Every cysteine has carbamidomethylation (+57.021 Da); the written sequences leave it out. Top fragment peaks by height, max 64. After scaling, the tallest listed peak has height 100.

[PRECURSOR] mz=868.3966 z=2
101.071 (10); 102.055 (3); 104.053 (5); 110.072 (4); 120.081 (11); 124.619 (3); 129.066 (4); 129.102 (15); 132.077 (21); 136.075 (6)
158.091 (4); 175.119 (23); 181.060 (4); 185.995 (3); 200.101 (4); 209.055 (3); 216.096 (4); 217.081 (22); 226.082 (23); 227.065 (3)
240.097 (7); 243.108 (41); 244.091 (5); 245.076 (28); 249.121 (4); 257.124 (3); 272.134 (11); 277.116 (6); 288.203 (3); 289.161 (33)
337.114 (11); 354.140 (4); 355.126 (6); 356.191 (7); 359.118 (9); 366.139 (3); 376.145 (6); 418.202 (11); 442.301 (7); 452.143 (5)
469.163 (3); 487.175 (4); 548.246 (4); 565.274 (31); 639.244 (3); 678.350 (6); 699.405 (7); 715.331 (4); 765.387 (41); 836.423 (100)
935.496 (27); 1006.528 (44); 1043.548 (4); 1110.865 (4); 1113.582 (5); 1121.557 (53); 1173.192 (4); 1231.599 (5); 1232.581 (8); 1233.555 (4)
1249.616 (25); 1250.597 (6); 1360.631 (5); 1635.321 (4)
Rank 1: DENQQDAVASIFENR
Confidence: secure
Modifications: none | Calculated monoisotopic mass: 1734.7809 Da | Precursor error: -1.3 ppm | Cleavages seen: 13 of 14 | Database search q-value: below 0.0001 | Protein: ABC3 transporter permease protein domain-containing protein (HMPREF9195_02081, A0AA87NNP9) | Precursor neutral mass: 1734.779 Da | Stretches of unproven order: D1-E2
Fragment annotation:
101.071,imm(Q)
102.055,imm(E)
120.081,imm(F)
158.091,y1-NH3
175.119,y1
216.096,int(EN-CO)
217.081,a2
226.082,int(EN-H2O)
227.065,b2-H2O
243.108,int(NQ)
244.091,int(EN)
245.076,b2
249.121,int(FE-CO)
257.124,int(QQ)
272.134,y2-NH3
277.116,int(FE)
289.161,y2
359.118,b3
418.202,y3
469.163,b4-H2O
487.175,b4
548.246,y4-NH3
565.274,y4
678.350,y5
765.387,y6
836.423,y7
935.496,y8
1006.528,y9
1121.557,y10
1231.599,y11-H2O
1232.581,y11-NH3
1249.616,y11
1360.631,y12-NH3

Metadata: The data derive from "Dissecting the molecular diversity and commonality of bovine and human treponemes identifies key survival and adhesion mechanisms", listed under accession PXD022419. Sample details: material: cell pellet. The digestion used trypsin. MS used: Q Exactive.